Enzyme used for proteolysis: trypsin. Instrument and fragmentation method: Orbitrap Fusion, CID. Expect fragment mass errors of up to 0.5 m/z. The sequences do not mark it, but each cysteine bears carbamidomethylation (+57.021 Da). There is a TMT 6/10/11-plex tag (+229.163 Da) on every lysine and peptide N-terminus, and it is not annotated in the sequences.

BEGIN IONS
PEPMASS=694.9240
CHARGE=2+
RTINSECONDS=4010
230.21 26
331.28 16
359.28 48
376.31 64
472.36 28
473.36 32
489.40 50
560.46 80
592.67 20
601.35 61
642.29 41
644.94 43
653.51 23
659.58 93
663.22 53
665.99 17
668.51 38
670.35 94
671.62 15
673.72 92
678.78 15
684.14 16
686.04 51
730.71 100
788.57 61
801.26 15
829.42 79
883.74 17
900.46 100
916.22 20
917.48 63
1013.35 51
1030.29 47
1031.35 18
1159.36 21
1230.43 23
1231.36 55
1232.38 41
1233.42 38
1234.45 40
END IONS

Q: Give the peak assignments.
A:
376.31 → y1 +K
489.40 → y2 +I
560.46 → y3 +A
659.58 → y4 +V
788.57 → y5 +E
917.48 → y6 +E
359.28 → b1 +E
472.36 → b2 +L
601.35 → b3 +E
829.42 → b5 +EV
900.46 → b6 +A
331.28 → a1
686.04 → p-H2O++

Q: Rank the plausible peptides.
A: ELEEVAIK
Certainty: 0.99
Also possible: -